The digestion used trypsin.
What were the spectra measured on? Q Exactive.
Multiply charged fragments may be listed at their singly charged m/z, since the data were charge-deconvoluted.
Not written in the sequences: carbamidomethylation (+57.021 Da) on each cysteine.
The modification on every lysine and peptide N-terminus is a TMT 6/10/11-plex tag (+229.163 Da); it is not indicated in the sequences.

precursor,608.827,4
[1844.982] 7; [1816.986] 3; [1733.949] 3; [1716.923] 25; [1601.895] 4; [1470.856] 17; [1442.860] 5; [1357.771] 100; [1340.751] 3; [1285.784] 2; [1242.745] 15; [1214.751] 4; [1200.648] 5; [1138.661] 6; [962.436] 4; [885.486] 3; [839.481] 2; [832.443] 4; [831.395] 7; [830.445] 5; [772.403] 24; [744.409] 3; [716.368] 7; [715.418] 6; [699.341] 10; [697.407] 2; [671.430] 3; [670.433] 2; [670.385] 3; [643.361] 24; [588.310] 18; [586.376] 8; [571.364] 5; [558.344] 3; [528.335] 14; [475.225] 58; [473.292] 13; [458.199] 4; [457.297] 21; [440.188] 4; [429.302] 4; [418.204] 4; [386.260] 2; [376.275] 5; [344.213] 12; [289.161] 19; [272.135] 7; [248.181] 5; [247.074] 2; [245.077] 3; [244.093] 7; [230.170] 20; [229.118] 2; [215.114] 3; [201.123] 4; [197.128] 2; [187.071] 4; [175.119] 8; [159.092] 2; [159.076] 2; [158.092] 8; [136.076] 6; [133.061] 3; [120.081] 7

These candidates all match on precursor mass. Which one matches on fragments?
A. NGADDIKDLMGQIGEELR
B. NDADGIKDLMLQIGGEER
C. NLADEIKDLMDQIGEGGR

C; NLADEIKDLMDQIGEGGR. b and y ions matched: 3 for A, 2 for B and 20 for C.

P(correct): 0.99
Interpreted peaks:
- y1-NH3, 158.09
- AD-CO internal, 159.08
- y1, 175.12
- AD internal, 187.07
- DL-CO internal, 201.12
- y2-NH3, 215.11
- DL internal, 229.12
- whole tag, 230.17
- DQ internal, 244.09
- DE internal, 245.08
- MD internal, 247.07
- y3-NH3, 272.14
- y3, 289.16
- b1, 344.21
- y4, 418.20
- a2, 429.30
- b2, 457.30
- y5-NH3, 458.20
- KD internal, 473.29
- y5, 475.23
- b3, 528.34
- IKD internal, 586.38
- y6, 588.31
- b4, 643.36
- b8-H2O++, 670.39
- y7-NH3, 699.34
- DEIK internal, 715.42
- y7, 716.37
- a5, 744.41
- b5, 772.40
- y8, 831.40
- b6, 885.49
- y9, 962.44
- a7, 1214.75
- b7, 1242.75
- b8-NH3, 1340.75
- b8, 1357.77
- a9, 1442.86
- b9, 1470.86
- b10, 1601.90
- b11, 1716.92
- a12, 1816.99
- b12, 1844.98